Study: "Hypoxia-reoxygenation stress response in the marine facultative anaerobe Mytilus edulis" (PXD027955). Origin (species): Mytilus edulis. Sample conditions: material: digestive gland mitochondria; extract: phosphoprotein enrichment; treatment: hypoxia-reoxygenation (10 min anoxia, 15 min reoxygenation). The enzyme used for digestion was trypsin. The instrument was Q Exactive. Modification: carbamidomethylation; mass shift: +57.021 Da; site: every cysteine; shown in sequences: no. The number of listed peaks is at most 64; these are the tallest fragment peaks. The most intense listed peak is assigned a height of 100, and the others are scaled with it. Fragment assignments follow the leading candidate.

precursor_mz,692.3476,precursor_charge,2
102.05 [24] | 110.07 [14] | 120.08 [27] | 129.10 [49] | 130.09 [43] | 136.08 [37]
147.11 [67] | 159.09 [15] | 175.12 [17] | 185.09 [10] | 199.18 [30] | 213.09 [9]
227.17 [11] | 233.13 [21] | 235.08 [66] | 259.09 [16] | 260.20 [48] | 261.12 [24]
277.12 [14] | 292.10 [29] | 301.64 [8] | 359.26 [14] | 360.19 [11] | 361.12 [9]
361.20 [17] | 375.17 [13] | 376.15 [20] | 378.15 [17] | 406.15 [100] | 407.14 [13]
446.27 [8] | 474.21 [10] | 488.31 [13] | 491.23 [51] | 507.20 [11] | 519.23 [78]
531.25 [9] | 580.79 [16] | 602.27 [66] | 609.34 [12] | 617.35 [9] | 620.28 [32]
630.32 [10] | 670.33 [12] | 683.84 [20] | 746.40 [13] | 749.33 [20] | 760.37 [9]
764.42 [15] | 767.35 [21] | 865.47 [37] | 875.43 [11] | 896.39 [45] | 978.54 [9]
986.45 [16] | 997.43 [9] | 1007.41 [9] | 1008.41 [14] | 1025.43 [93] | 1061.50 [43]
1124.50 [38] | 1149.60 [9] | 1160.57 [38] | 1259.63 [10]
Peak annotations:
- y(1) +K, 147.11
- y(2) +I, 260.20
- y(3) +V, 359.26
- y(4) +E, 488.31
- y(5) +E, 617.35
- y(6) +F, 764.42
- y(7) +T, 865.47
- y(8) +I, 978.54
- y(10) +GN, 1149.60
- b(2) +HN[-17.0265], 235.08
- b(3) +G, 292.10
- b(4) +N, 406.15
- b(5) +I, 519.23
- b(6) +T, 620.28
- b(7) +F, 767.35
- b(8) +E, 896.39
- b(9) +E, 1025.43
- b(10) +V, 1124.50
- y(1)-18, 129.10
- y(1)-17, 130.09
- b(6)-18, 602.27
- b(6)-18^2, 301.64
- b(7)-18, 749.33
- b(7)-18^2, 375.17
- b(9)-18, 1007.41
- b(9)-17, 1008.41
- a(4), 378.15
- a(5), 491.23
- prec-17^2, 683.84
- int EE, 259.09
- int FE, 277.12
- immonium E, 102.05
- immonium H, 110.07
- immonium F, 120.08
Suggested sequence: HN[-17.0265]GNITFEEVIK
Estimated probability: 0.75
Precursor neutral mass: 1382.681 Da